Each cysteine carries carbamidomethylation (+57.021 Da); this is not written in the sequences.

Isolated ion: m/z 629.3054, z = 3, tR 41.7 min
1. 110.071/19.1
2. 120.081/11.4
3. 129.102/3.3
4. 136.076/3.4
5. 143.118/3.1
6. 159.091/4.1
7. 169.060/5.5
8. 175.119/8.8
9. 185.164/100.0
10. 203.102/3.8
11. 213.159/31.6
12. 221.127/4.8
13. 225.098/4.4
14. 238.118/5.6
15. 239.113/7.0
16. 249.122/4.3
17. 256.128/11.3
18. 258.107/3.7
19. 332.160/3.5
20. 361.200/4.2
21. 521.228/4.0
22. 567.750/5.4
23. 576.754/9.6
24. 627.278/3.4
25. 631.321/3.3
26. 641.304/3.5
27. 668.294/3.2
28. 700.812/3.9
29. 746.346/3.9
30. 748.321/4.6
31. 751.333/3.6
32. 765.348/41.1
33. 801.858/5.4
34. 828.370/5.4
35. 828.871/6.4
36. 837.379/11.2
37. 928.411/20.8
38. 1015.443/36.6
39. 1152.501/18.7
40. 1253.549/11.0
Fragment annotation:
ion	m/z
y1+ +R	175.119
y2+ +W	361.200
y3+ +C	521.228
y4+ +F	668.294
y5+ +P	765.348
y6+ +Y	928.411
y7+ +S	1015.443
y8+ +H	1152.501
y8++	576.754
y9+ +T	1253.549
y9++	627.278
y10++ +F	700.812
y11++ +T	751.333
y12++ +T	801.858
y13++ +A	837.379
b2+ +LV	213.159
y5-NH3+	748.321
y8-H2O++	567.750
y13-H2O++	828.370
y13-NH3++	828.871
a2+	185.164
int TT	203.102
int TF-CO	221.127
int HS	225.098
int TH	239.113
int TF	249.122
imm H	110.071
imm F	120.081
imm Y	136.076
imm W	159.091
Possible peptides:
* LVATTFTHSYPFCWR (0.99)
Calculated monoisotopic mass: 1884.8981 Da
Precursor error: -2.0 ppm
Cleavages seen: 13 of 14

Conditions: Source organism: Homo sapiens. The sample: run type: fraction series; strain: MHCC97H; material: cells; health: hepatocellular carcinoma; method: Q Exactive, data-dependent LC-MS/MS. Fragmented using HCD.